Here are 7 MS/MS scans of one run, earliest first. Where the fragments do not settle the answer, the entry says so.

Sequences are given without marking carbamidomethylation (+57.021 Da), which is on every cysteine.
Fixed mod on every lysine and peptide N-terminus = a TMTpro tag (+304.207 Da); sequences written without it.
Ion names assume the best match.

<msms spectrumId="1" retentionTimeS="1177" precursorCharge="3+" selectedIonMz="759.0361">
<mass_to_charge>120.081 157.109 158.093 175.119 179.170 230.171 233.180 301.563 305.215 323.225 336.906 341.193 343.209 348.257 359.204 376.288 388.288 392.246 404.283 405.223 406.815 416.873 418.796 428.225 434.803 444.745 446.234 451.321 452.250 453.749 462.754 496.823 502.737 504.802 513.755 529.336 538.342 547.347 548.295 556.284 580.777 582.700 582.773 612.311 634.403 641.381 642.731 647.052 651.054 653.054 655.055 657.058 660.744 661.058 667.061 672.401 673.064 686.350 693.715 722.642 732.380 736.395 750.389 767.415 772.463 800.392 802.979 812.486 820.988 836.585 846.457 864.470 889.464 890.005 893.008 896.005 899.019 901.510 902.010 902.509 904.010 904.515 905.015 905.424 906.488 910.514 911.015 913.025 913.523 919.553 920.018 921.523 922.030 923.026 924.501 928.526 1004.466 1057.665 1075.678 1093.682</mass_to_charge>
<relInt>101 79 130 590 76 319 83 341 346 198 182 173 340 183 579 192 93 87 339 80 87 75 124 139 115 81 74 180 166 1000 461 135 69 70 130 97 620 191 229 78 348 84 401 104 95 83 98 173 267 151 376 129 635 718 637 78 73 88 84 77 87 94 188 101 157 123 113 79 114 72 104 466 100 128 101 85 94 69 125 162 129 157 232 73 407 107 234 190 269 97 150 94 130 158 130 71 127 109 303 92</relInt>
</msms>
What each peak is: y1 (175.119) | y3 (359.204) | y8 (1004.466) | y8++ (502.737) | b1 (404.283) | b2 (836.585) | b2++ (418.796) | y1-H2O (157.109) | y1-NH3 (158.093) | y3-H2O (341.193) | y4-H3PO4 (428.225) | y5-H3PO4 (556.284) | y7-H3PO4++ (405.223) | y8-H3PO4 (906.488) | y8-H3PO4++ (453.749) | b4-H3PO4++ (496.823) | a1 (376.288) | whole tag (305.215)
Sequences that fit:
1) VKSS[Phospho]T[Phospho]PPRQS[Phospho]PSR	leaning
2) VKS[Phospho]ST[Phospho]PPRQS[Phospho]PSR	doubtful
The peaks do not settle the modification site.

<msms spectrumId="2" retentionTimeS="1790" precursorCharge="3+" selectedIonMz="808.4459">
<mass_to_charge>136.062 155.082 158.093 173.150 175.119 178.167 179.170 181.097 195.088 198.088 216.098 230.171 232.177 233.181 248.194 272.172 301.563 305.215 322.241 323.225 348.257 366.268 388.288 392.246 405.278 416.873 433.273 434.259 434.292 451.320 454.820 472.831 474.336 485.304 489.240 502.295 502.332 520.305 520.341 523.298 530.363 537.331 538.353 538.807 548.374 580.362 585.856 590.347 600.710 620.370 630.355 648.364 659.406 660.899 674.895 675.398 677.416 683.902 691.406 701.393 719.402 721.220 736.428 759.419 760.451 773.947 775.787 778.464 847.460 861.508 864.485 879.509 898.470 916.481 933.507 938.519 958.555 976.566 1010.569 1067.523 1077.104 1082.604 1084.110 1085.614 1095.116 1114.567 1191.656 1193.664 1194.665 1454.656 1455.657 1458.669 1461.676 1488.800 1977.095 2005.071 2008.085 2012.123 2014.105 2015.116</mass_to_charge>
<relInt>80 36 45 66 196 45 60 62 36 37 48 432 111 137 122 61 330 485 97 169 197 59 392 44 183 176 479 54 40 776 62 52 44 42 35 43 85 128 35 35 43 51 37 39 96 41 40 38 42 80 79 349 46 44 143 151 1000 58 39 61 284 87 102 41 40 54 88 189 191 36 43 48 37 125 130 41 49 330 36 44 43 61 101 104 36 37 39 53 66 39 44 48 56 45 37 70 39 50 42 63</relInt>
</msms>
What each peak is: y1 (451.320) | y2 (580.362) | y3 (677.416) | y4 (778.464) | y5 (879.509) | y6 (976.566) | b1 (433.273) | b2 (520.305) | b3 (648.364) | b4 (719.402) | b5 (847.460) | y1-NH3 (434.292) | y3-H2O (659.406) | y4-H2O (760.451) | y5-H2O (861.508) | y6-H2O (958.555) | b2-H2O (502.295) | b3-H2O (630.355) | b4-H2O (701.393) | b6-H3PO4 (916.481) | b7-H3PO4++ (674.895) | b9-H3PO4++ (773.947) | a1 (405.278) | a3 (620.370) | a4 (691.406) | internal-SQ-H2O (198.088) | internal-SQ (216.098) | internal-KP (530.363) | whole tag (305.215) | b7-H3PO4++ isotope (675.398)
Sequences that fit:
1) QSQAQS[Phospho]KPTTPEK picked at isotope +1	confident

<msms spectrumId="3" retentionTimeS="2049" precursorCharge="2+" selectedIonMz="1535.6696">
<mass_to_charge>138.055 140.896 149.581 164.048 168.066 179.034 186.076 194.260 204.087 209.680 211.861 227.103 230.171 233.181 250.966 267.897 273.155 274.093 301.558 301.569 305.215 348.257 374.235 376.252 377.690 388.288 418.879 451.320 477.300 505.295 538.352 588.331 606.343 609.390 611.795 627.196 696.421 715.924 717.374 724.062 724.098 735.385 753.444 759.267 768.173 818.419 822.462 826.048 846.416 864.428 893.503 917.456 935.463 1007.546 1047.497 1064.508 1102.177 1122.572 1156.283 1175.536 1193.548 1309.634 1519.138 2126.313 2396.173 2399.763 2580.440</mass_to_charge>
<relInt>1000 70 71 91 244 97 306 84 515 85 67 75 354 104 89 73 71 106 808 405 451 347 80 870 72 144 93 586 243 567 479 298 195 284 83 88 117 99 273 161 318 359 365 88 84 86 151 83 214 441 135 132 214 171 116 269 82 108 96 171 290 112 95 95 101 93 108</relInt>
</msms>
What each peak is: y1 (451.320) | y2 (538.352) | y3 (609.390) | y4 (696.421) | y5 (753.444) | b1 (376.252) | b2 (505.295) | b3 (606.343) | b4 (735.385) | b5 (864.428) | b6 (935.463) | b7 (1064.508) | b8 (1193.548) | y6-H3PO4 (822.462) | y7-H3PO4 (893.503) | y8-H3PO4 (1007.546) | y9-H3PO4 (1122.572) | b3-H2O (588.331) | b4-H2O (717.374) | b5-H2O (846.416) | b6-H2O (917.456) | b8-H2O (1175.536) | a1 (348.257) | a2 (477.300) | internal-EP (227.103) | whole tag (305.215)
Sequences that fit:
1) AETEEAEEPEEDGEDNAS[Phospho]GSASK picked at isotope +1	confident

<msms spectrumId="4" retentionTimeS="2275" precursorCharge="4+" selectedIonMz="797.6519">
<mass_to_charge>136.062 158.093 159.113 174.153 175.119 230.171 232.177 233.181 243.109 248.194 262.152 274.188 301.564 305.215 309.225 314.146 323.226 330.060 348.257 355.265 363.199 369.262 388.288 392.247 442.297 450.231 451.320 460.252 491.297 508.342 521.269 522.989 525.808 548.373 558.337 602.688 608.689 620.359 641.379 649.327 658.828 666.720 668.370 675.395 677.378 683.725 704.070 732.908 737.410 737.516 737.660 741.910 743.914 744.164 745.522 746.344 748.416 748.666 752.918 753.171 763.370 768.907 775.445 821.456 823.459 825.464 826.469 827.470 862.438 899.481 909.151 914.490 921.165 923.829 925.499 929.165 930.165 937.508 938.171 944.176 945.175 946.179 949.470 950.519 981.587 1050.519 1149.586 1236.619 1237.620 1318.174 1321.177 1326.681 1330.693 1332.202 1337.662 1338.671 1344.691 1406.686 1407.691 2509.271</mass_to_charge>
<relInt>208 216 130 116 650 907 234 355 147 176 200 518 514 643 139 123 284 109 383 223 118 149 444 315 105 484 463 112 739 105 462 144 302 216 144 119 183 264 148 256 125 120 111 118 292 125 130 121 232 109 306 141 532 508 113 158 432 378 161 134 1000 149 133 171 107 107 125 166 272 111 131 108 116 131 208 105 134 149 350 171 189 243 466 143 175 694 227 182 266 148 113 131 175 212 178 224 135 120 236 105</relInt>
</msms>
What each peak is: y1 (175.119) | y2 (262.152) | y3 (363.199) | y4 (450.231) | y5 (521.269) | y6 (649.327) | y7 (763.370) | y8 (862.438) | y9 (949.470) | y10 (1050.519) | y11 (1149.586) | y12 (1236.619) | y13 (1337.662) | b1 (737.516) | b1++ (369.262) | b3 (981.587) | b3++ (491.297) | y1-NH3 (158.093) | y7-NH3 (746.344) | y14-H3PO4 (1406.686) | b4-H3PO4++ (525.808) | internal-NQA (314.146) | whole tag (305.215) | y12 isotope (1237.620) | y13 isotope (1338.671) | y14-H3PO4 isotope (1407.691)
Sequences that fit:
1) KEDS[Phospho]KTS[Phospho]TSVTSVNQASTSR picked at isotope +2	leaning
2) KEDS[Phospho]KT[Phospho]STSVTSVNQASTSR picked at isotope +2	doubtful
3) KEDSKT[Phospho]S[Phospho]TSVTSVNQASTSR picked at isotope +2	doubtful
4) KEDS[Phospho]KTST[Phospho]SVTSVNQASTSR picked at isotope +2	doubtful
The peaks do not settle the modification site.

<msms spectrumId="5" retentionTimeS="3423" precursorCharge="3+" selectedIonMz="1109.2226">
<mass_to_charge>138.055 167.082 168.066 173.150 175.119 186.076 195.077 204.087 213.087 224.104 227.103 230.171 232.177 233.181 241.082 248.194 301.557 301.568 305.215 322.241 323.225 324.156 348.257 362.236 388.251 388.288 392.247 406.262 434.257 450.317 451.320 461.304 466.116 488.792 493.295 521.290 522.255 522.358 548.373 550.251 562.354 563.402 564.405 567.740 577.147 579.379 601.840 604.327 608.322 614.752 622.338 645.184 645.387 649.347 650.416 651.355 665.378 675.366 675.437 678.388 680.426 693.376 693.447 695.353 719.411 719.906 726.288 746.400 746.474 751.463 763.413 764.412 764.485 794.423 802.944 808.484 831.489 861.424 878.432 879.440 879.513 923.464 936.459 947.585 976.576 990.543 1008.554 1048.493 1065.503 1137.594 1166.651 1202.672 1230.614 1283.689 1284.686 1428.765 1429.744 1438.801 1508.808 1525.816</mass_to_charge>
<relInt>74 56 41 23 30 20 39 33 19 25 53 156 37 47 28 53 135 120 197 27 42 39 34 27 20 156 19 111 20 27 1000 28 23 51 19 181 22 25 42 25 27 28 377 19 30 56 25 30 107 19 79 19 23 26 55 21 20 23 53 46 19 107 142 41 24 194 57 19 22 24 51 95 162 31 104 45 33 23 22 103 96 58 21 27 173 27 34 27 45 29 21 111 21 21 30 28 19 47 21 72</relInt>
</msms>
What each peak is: y1 (451.320) | y2 (579.379) | y3 (650.416) | y4 (751.463) | y5 (808.484) | y7 (976.576) | y7++ (488.792) | y9 (1202.672) | y9++ (601.840) | y11 (1428.765) | y12 (1525.816) | y12++ (763.413) | b1 (406.262) | b2 (493.295) | y2-NH3 (562.354) | b8-H3PO4++ (719.411) | internal-PPE (324.156) | internal-PPEPE (550.251) | whole tag (305.215) | b8-H3PO4++ isotope (719.906)
Sequences that fit:
1) TSNSVEKT[Phospho]PS[Phospho]PPEPEPAGTAQK picked at isotope +1	tentative
2) TSN[Deamidated]S[Phospho]VEKT[Phospho]PSPPEPEPAGTAQK	tentative
3) TSNS[Phospho]VEKTPS[Phospho]PPEPEPAGTAQK picked at isotope +1	doubtful

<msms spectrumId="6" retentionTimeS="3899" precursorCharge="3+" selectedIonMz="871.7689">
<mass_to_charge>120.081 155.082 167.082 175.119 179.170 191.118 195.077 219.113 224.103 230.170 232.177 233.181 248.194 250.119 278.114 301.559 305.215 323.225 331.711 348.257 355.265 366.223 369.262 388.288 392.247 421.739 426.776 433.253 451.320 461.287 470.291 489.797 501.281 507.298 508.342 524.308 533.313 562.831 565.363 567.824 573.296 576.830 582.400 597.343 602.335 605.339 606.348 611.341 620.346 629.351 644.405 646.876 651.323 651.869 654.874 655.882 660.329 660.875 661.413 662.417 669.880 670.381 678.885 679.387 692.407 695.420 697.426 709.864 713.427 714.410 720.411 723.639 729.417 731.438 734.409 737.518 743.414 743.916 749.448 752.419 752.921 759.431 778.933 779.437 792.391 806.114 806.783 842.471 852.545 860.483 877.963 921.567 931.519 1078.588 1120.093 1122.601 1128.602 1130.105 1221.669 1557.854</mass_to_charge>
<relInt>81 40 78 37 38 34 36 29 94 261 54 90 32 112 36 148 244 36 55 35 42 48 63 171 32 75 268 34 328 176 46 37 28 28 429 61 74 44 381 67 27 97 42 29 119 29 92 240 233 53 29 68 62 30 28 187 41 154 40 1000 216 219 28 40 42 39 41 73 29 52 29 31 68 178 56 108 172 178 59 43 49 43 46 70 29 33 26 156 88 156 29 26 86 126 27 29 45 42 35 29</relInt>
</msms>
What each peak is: y1 (451.320) | y2 (508.342) | y3 (565.363) | y4 (662.417) | y4++ (331.711) | b1 (737.518) | b1++ (369.262) | b2 (852.545) | b2++ (426.776) | y4-H2O (644.405) | y5-H3PO4 (731.438) | y5-H3PO4++ (366.223) | y6-H3PO4 (860.483) | y7-H3PO4 (931.519) | y8-H3PO4 (1078.588) | b3-H3PO4 (921.567) | b3-H3PO4++ (461.287) | b4-H3PO4++ (489.797) | b5-H3PO4++ (533.313) | b5-H2O++ (573.296) | b6-H3PO4++ (576.830) | b7-H3PO4++ (620.346) | b7-H2O++ (660.329) | b8-H3PO4++ (669.880) | b8-H2O++ (709.864) | b9-H3PO4++ (743.414) | b10-H3PO4++ (778.933) | internal-PG (155.082) | internal-FA-CO (191.118) | internal-FA (219.113) | Imm-F (120.081) | whole tag (305.215) | b8-H3PO4++ isotope (670.381) | b9-H3PO4++ isotope (743.916) | b10-H3PO4++ isotope (779.437)
Sequences that fit:
1) KDS[Phospho]GSSSVFAES[Phospho]PGGK picked at isotope +1	fairly confident
2) KDSGS[Phospho]SSVFAES[Phospho]PGGK picked at isotope +1	doubtful
The peaks do not settle the modification site.

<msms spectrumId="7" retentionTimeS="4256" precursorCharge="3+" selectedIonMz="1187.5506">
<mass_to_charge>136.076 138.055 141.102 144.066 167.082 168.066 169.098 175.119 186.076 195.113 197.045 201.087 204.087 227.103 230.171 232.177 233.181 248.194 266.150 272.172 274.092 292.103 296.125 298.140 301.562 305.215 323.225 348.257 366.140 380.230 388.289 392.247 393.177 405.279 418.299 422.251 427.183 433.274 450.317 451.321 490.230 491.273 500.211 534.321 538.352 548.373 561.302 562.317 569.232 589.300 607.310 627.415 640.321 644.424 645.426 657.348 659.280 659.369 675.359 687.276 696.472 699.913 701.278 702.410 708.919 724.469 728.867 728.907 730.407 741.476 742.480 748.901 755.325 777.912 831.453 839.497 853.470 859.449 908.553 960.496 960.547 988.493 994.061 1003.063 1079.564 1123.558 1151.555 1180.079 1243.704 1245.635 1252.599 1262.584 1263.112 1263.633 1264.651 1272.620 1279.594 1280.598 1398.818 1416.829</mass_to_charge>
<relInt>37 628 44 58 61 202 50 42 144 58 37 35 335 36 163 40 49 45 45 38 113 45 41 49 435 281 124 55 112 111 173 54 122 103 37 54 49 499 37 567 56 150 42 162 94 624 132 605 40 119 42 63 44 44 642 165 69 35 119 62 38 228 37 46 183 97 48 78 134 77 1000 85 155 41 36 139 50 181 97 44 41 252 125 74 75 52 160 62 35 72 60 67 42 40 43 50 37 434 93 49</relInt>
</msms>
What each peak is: y1 (451.321) | y2 (548.373) | y3 (645.426) | y4 (742.480) | b1 (433.274) | b2 (562.317) | b3 (659.369) | b4 (730.407) | b5 (859.449) | b6 (988.493) | b7 (1151.555) | b8 (1280.598) | y3-H2O (627.415) | y4-H2O (724.469) | y6-H3PO4 (908.553) | y11-H3PO4++ (748.901) | b8-H2O (1262.584) | a1 (405.279) | a2 (534.321) | a4 (702.410) | a5 (831.453) | a6 (960.496) | a7 (1123.558) | a8 (1252.599) | internal-PA-CO (141.102) | internal-PA (169.098) | internal-PP (195.113) | internal-AE (201.087) | internal-EP (227.103) | internal-PPA (266.150) | internal-EPA (298.140) | internal-PPAR (422.251) | internal-EPAE (427.183) | internal-PPES[Phospho]PV (687.276) | Imm-Y (136.076) | whole tag (305.215)
Sequences that fit:
1) QEPAEEYEPPES[Phospho]PVPPARS[Phospho]PS[Phospho]PPPK	leaning

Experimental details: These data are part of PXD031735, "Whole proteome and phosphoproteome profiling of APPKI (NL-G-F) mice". Biological source: Mus musculus. Brain proteome and phosphoproteome of APP knock-in (NL-G-F) mice were profiled with TMT labelling and compared with wild type controls to understand molecular changes in amyloid pathology. Sample details: material: brain. The peptides come from proteins digested with trypsin. Fragmentation was carried out by HCD, with Q Exactive HF as the instrument.